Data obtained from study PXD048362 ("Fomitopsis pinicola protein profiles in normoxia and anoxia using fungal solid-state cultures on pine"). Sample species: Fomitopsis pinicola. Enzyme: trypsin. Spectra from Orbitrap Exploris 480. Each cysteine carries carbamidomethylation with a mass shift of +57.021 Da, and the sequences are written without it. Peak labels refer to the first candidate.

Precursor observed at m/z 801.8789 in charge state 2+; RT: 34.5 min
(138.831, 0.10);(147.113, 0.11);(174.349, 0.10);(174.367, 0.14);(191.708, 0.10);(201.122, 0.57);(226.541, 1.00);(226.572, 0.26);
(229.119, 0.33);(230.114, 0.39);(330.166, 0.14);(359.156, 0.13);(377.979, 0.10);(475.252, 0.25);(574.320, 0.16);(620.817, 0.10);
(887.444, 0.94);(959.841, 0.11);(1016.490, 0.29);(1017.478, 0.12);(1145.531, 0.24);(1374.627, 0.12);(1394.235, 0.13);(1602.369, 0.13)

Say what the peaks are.
147.11 [y1+ +K]; 475.25 [y4+ +EAQ]; 574.32 [y5+ +V]; 887.44 [y8+ +PSE]; 1016.49 [y9+ +E]; 1145.53 [y10+ +E]; 1374.63 [y12+ +TQ]; 229.12 [b2+ +DI]; 330.17 [b3+ +T]; 201.12 [a2+]; 230.11 [int TQ]; 359.16 [int TQE]

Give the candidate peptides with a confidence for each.
  DITQEEPSEVEAQK - 0.99